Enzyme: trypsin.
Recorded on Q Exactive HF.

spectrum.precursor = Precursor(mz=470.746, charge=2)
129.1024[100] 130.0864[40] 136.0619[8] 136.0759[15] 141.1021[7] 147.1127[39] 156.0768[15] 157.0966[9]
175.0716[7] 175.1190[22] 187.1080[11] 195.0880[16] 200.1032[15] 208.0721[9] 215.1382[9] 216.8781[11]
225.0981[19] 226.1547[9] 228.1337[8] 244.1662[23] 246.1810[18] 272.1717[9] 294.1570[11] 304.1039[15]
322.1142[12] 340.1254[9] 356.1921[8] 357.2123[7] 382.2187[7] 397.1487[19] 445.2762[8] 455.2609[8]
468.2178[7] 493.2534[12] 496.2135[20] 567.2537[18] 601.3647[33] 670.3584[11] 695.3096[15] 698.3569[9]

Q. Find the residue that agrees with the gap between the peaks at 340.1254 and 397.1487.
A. It works out to 57.0233, which fits glycine (G) (residue mass 57.0215).

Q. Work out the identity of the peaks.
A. 147.1127 = y1 +K; 246.1810 = y2 +V; 445.2762 = y4 +AQ; 601.3647 = y6 +GV; 340.1254 = b3 +DSH; 397.1487 = b4 +G; 496.2135 = b5 +V; 567.2537 = b6 +A; 695.3096 = b7 +Q; 129.1024 = y1-H2O; 130.0864 = y1-NH3; 357.2123 = y3-NH3; 322.1142 = b3-H2O; 175.0716 = a2; 468.2178 = a5; 228.1337 = GVA internal; 294.1570 = HGV internal; 356.1921 = GVAQ internal

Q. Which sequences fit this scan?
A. {"DSHGVAQVK": "99%"}

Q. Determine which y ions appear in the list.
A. y1, y2, y4 and y6.

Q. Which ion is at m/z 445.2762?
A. m/z 445.2762, ion y4, the last 4 residues (AQVK), charge 1+.

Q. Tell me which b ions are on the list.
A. b3, b4, b5, b6 and b7.

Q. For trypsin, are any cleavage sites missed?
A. None present.